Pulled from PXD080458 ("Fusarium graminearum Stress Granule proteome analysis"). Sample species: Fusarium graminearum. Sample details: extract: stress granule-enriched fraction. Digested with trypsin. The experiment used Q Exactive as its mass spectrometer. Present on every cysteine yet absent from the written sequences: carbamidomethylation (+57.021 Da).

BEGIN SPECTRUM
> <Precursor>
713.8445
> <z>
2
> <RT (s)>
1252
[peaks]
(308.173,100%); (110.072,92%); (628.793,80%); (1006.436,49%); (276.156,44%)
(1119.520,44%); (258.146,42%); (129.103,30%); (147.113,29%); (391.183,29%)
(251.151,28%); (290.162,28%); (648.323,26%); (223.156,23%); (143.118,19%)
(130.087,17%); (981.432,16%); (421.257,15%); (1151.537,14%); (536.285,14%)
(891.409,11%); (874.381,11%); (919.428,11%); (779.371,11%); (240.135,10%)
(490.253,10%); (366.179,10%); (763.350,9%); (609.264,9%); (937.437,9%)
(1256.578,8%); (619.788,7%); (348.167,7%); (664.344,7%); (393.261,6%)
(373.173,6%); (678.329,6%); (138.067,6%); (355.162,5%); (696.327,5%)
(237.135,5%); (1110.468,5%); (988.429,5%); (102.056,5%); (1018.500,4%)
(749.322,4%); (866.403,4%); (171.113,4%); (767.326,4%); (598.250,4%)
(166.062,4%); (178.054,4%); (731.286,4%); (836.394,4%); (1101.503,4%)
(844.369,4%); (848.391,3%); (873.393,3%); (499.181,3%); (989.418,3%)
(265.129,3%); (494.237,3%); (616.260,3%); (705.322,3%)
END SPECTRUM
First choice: AVHLDQDGTVDEK
Confidence: 99%
Alternatives: nothing close
Modified residues: none; Molecular formula: C59H95N17O24; Calculated mass: 1425.6736 Da; Backbone bonds with an ion: 12 of 12; Source protein: Uncharacterized protein (FUG_LOCUS257747, A0A2H3G442); Location: 79-91; Organism: Gibberella zeae; Precursor neutral mass: 1425.674 Da; Stretches of unproven order: none
Fragment ions: 102.06 is Imm-E | 110.07 is Imm-H | 129.10 is y1-18 | 130.09 is y1-17 | 143.12 is a2 | 147.11 is y1 | 171.11 is b2 | 223.16 is internal-HL-28 | 237.14 is internal-VH | 251.15 is internal-HL | 258.15 is y2-18 | 276.16 is y2 | 290.16 is b3-18 | 308.17 is b3 | 366.18 is internal-HLD | 373.17 is y3-18 | 391.18 is y3 | 393.26 is a4 | 421.26 is b4 | 490.25 is y4 | 494.24 is internal-HLDQ | 536.29 is b5 | 619.79 is y11-18(2+) | 628.79 is y11(2+) | 648.32 is y6 | 664.34 is b6 | 678.33 is y12(2+) | 763.35 is y7 | 779.37 is b7 | 836.39 is b8 | 873.39 is y8-18 | 874.38 is y8-17 | 891.41 is y8 | 919.43 is b9-18 | 937.44 is b9 | 988.43 is y9-18 | 989.42 is y9-17 | 1006.44 is y9 | 1018.50 is b10-18 | 1101.50 is y10-18 | 1119.52 is y10 | 1151.54 is b11 | 1256.58 is y11